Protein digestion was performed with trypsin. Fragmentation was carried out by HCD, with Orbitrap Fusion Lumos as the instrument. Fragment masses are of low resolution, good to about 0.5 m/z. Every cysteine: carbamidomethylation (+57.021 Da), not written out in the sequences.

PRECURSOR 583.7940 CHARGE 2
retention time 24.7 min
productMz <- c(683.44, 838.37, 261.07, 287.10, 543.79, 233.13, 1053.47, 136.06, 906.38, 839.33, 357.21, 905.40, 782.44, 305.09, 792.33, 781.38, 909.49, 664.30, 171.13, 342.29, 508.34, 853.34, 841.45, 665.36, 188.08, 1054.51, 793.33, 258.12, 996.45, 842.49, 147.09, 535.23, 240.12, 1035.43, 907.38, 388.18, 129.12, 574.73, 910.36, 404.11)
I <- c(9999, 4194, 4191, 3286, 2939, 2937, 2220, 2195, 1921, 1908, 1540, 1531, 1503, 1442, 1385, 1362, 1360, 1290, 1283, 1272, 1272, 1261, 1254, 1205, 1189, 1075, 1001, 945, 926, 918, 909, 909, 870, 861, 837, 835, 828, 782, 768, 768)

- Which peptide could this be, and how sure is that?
  LGSAGGTDYGLR (confident, 99%)

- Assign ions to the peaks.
  y8	838.37
y11	1053.47
imm. Y	136.06
y8 M+1	839.33
y7	781.38
y9	909.49
b2	171.13
y4	508.34
y11 M+1	1054.51
b3	258.12
y10	996.45
b3-H2O	240.12
precursor-H2O^2	574.73
y9 M+1	910.36